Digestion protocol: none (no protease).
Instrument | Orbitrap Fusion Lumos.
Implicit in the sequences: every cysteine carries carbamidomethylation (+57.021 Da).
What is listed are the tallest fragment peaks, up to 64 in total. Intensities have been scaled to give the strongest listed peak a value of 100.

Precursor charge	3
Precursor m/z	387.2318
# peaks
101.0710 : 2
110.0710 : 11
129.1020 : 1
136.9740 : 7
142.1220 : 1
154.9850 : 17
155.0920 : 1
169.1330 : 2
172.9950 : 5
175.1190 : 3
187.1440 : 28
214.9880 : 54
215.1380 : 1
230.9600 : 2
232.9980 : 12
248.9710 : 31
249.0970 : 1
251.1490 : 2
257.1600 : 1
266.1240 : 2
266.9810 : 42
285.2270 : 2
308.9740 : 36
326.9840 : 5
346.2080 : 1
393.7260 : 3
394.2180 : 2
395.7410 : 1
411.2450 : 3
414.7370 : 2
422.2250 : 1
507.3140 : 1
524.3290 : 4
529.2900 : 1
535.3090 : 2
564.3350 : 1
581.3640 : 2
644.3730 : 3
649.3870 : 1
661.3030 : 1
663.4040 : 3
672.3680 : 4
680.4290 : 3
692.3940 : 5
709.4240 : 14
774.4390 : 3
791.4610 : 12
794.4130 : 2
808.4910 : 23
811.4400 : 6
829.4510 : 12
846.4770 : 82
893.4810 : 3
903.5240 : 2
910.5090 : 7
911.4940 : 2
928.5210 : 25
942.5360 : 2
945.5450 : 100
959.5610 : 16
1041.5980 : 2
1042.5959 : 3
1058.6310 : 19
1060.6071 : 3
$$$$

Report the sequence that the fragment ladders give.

Precursor m/z = 387.2318, charge = 3+, neutral mass = 1158.674 Da.

The y-ion series, read from the C-terminus, with a start of 19.018 (water plus a proton):
y(n) 411.2450: +392.2272 = an unassigned stretch
y(n) 524.3290: +113.0840 = L/I
y(n) 680.4290: +156.1000 = R
y(n) 808.4910: +128.0620 = Q
y(n) 945.5450: +137.0540 = H
y(n) 1058.6310: +113.0860 = L/I
The gap from the last y ion to the whole peptide (MH+) is 101.05, which corresponds to T

b series, N-terminal residue first, counted from a proton (1.007):
b2 215.1380: +214.1307 = a gap, perhaps L/I + T
b(n) 1042.5959: +827.4579 = an unassigned stretch
MH+ minus water minus the last b ion: 99.07 = V

Joining the ladders at b 1042.5959 and y 411.2450: 293.15 = a gap, perhaps H + R

These singly charged ions give only part of the sequence: TLHQRL[gap 293.15]V. L = Leu or Ile.

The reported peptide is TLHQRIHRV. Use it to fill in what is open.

HR accounts for the 293.15 gap (calc. 293.160).
The whole peptide comes to 1158.673 Da, against 1158.674 measured.

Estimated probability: 99%
Peak identities: 101.0710 (imm(Q)), 110.0710 (imm(H)), 187.1440 (a2+), 215.1380 (b2+), 257.1600 (y2-NH3+), 394.2180 (y3-NH3+), 411.2450 (y3+), 422.2250 (internal HQR), 524.3290 (y4+), 535.3090 (internal LHQR), 663.4040 (y5-NH3+), 680.4290 (y5+), 791.4610 (y6-NH3+), 808.4910 (y6+), 928.5210 (y7-NH3+), 945.5450 (y7+), 1041.5980 (y8-NH3+), 1042.5959 (b8+), 1058.6310 (y8+)